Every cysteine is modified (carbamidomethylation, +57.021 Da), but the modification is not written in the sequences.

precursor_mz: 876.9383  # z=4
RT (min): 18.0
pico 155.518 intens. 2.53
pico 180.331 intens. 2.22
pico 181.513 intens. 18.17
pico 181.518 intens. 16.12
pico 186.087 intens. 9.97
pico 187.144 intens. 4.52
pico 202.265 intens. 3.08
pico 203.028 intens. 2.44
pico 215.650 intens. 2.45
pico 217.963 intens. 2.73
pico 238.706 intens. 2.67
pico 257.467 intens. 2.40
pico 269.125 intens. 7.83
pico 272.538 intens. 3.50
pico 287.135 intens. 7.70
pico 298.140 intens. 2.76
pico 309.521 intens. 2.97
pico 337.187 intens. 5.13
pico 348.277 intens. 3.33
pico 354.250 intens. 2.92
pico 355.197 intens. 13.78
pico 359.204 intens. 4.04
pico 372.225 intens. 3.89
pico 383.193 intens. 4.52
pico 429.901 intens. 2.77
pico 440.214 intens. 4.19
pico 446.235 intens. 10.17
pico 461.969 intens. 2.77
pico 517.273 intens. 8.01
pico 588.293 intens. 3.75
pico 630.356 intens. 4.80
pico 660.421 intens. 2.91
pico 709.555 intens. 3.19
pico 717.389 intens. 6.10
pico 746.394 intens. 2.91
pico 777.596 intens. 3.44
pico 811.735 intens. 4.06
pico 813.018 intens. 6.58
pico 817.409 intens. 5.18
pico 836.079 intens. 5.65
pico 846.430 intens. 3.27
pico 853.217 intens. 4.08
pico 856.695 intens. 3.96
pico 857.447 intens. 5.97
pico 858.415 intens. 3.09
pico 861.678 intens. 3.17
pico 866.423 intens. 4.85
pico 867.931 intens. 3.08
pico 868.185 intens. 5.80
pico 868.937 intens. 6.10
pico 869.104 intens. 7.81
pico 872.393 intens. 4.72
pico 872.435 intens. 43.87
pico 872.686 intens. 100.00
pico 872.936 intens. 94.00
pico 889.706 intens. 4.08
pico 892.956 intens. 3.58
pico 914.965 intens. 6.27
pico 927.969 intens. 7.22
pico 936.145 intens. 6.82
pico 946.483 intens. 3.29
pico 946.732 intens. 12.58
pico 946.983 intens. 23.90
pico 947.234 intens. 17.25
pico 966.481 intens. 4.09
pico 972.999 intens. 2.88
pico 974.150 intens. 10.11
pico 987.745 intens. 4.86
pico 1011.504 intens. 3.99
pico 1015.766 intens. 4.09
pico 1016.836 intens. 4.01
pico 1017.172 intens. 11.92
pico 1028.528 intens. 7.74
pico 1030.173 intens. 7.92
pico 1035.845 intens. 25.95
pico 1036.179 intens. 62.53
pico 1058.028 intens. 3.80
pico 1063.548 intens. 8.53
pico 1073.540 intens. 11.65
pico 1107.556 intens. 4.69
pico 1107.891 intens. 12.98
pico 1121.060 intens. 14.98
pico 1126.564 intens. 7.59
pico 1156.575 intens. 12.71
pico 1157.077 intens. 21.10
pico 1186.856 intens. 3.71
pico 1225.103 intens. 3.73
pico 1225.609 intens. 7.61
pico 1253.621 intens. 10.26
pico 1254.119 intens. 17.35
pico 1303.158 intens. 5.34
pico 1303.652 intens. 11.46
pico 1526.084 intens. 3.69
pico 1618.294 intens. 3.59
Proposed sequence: QGTIGQDTVVGHADASLAARPGGLQEEESLASPSR 0.99
Modifications: none | Mass error: +0.0 ppm | Share of listed intensity explained: 64% | Protein: Cyclic nucleotide-binding domain-containing protein (CHLRE_16g674550v5, A0A2K3CVH6) | Species: Chlamydomonas reinhardtii | Neutral mass: 3503.724 Da | Stretches of unproven order: Q1-G2, D7-V9, A15-L17, A18-E27, P33-R35
Fragment assignments: precursor-NH3++++ at 872.686, precursor-NH3++++ iso1 at 872.936, y31+++ iso1 at 1036.179, precursor-H2O++++ at 872.435, y31+++ at 1035.845, y23++ iso1 at 1157.077, y25++ iso1 at 1254.119, y22++ at 1121.060, y23++ at 1156.575, y30+++ iso1 at 1017.172, y32+++ at 1073.540, y26++ iso1 at 1303.652, y25++ at 1253.621, y4 at 446.235, y29+++ at 974.150, b2 at 186.087, y21++ at 1063.548, y5 at 517.273, b3-H2O at 269.125, y26+++ at 869.104, b3 at 287.135, y24++ iso1 at 1225.609, y18++ at 927.969, y7 at 717.389, y25+++ at 836.079, y26++ at 1303.158, y6 at 630.356, b4-NH3 at 383.193, b5-NH3 at 440.214, b20-NH3++ at 966.481, y3 at 359.204, y30+++ at 1016.836, b12-H2O++ at 588.293, y24++ at 1225.103, y8 at 846.430

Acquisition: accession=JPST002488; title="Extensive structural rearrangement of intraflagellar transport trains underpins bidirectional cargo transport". Sample origin: Chlamydomonas reinhardtii. Experimental condition: strain: CC-4422 (dhc1b-3, mt+); genotype: dhc1b-3 temperature-sensitive dynein-2 heavy chain mutant; material: cilia; treatment: 34 °C for 10 hours, in situ DSSO cross-linking; medium: Tris-acetate-phosphate (TAP); extract: DSSO cross-linked peptides, size exclusion chromatography fraction; fraction: SEC B2. Protease: trypsin. Data were collected on Orbitrap Eclipse.